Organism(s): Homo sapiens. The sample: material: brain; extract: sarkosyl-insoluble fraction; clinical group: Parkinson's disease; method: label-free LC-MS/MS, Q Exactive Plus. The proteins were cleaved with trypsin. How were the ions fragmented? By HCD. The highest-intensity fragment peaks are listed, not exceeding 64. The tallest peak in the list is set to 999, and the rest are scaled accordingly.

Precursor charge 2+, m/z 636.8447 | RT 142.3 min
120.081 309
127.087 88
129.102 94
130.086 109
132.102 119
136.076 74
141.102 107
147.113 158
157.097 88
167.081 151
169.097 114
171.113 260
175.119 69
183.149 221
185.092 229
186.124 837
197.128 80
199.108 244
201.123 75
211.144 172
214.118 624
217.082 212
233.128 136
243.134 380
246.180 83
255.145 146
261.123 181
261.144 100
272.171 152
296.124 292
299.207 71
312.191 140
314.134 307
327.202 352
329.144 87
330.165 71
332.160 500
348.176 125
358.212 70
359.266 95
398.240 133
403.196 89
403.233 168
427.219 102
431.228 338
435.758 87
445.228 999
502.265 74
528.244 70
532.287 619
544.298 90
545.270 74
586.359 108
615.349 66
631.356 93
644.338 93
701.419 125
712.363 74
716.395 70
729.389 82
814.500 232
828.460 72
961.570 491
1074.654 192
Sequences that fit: {"NVLAPYAVPSEL": "very high, 99%"}
Monoisotopic mass: 1271.6762 Da
Organism: Homo sapiens
Assignments:
120.081 309 ?
127.087 88 ?
129.102 94 ?
130.086 109 ?
132.102 119 y1+
136.076 74 immonium Y
141.102 107 ?
147.113 158 ?
157.097 88 ?
167.081 151 ?
169.097 114 ?
171.113 260 ?
175.119 69 ?
183.149 221 ?
185.092 229 ?
186.124 837 a2+
197.128 80 ?
199.108 244 ?
201.123 75 ?
211.144 172 ?
214.118 624 b2+
217.082 212 ?
233.128 136 ?
243.134 380 y2-H2O+
246.180 83 ?
255.145 146 ?
261.123 181 ?
261.144 100 y2+
272.171 152 ?
296.124 292 internal-PSE-H2O
299.207 71 a3+
312.191 140 ?
314.134 307 internal-PSE
327.202 352 b3+
329.144 87 ?
330.165 71 y3-H2O+
332.160 500 internal-APY
348.176 125 y3+
358.212 70 ?
359.266 95 ?
398.240 133 b4+
403.196 89 internal-APYA
403.233 168 ?
427.219 102 y4-H2O+
431.228 338 internal-PYAV
435.758 87 ?
445.228 999 y4+
502.265 74 ?
528.244 70 ?
532.287 619 ?
544.298 90 y5+
545.270 74 ?
586.359 108 ?
615.349 66 ?
631.356 93 ?
644.338 93 ?
701.419 125 ?
712.363 74 b7-NH3+
716.395 70 ?
729.389 82 b7+
814.500 232 ?
828.460 72 b8+
961.570 491 ?
1074.654 192 ?